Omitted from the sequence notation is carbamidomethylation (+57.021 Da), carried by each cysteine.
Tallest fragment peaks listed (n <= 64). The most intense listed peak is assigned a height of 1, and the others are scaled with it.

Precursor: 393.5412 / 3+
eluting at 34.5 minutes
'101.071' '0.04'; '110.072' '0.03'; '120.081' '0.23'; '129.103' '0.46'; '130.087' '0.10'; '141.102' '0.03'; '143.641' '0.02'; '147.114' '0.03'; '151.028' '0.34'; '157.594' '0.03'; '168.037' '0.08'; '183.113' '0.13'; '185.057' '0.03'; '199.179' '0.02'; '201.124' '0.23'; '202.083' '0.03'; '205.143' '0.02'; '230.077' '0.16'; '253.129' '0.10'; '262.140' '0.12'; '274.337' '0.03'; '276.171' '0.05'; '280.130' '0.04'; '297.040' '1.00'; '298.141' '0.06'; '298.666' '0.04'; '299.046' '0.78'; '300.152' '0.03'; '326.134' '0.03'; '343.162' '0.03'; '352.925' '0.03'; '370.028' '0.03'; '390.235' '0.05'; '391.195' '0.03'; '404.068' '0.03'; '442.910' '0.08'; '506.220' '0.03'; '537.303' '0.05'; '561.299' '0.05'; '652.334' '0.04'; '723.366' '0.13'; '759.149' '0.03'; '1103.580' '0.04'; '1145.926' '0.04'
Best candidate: LNDIADFKDK [confident, 99%]
PTMs: none
Calculated mass: 1177.5979 Da
Intensity explained: 26%
Bond coverage: 7 of 9
Observed mass: 1177.602 Da
Residues the ladder does not order: L1-D3
Fragment ions: 120.08 -> immonium F | 129.10 -> y1-H2O | 130.09 -> y1-NH3 | 147.11 -> y1 | 262.14 -> y2 | 326.13 -> b3-NH3 | 343.16 -> b3 | 390.24 -> y3 | 537.30 -> y4 | 652.33 -> y5 | 723.37 -> y6

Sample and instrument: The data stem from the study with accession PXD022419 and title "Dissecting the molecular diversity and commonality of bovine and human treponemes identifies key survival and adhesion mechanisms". Sample details: material: cell pellet. Digestion protease: trypsin. Instrument used: Q Exactive.